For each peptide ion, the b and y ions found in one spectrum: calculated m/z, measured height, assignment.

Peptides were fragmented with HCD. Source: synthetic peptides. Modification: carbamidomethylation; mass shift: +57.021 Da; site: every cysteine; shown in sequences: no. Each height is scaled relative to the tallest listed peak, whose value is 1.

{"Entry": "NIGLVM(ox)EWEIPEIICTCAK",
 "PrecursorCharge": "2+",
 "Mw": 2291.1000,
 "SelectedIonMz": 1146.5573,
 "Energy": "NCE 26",
 "mz": [228.134,285.156,378.181,398.240,479.228,497.308,639.259,644.344,752.343,773.386,865.427,898.407,947.941,959.466,994.470,1032.994,1088.508,1089.536,1091.522,1201.592,1204.606,1333.649,1519.728,1540.772,1648.771,1795.806],
 "intensity": [0.040,0.080,0.030,0.110,0.040,0.090,0.150,0.040,0.110,0.090,0.030,0.020,0.020,0.080,0.020,0.090,0.150,0.070,1.000,0.270,0.200,0.180,0.100,0.020,0.040,0.040],
 "label": ["b2","b3","y3","b4","y4","b5","y5","b6","y6","b7","y7","y14^2","y15^2","b8","y8","y17^2","b9","y18^2","y9","b10","y10","y11","y12","b13","y13","y14"]}

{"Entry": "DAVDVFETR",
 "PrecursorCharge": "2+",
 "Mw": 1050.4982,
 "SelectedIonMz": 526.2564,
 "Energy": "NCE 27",
 "mz": [175.119,187.071,276.167,286.140,326.177,401.167,405.209,433.224,500.235,552.278,651.346,766.373,865.441],
 "intensity": [0.020,0.380,0.070,0.140,0.010,0.170,0.090,0.050,0.040,0.460,0.280,1.000,0.250],
 "label": ["y1","b2","y2","b3","y5^2","b4","y3","y7^2","b5","y4","y5","y6","y7"]}

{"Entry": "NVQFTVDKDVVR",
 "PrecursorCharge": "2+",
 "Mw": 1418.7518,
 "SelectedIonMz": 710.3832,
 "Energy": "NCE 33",
 "mz": [175.119,214.119,274.187,342.177,373.256,415.740,466.264,488.283,489.246,539.798,590.293,603.828,616.378,653.362,731.405,830.473,931.521,1047.510,1078.589,1146.579,1206.648],
 "intensity": [0.210,0.520,0.050,0.540,0.300,0.020,0.090,0.120,0.090,0.150,0.040,0.550,0.420,0.210,0.410,0.380,0.810,0.050,1.000,0.020,0.530],
 "label": ["y1","b2","y2","b3","y3","y7^2","y8^2","y4","b4","y9^2","b5","y10^2","y5","y11^2","y6","y7","y8","b9","y9","b10","y10"]}

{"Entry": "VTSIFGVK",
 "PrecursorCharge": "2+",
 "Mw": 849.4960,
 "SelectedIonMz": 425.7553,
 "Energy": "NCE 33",
 "mz": [147.113,201.123,246.181,303.203,450.271,563.355,605.329,650.387,751.435],
 "intensity": [0.240,0.360,0.130,0.400,0.730,0.180,0.020,1.000,0.820],
 "label": ["y1","b2","y2","y3","y4","y5","b6","y6","y7"]}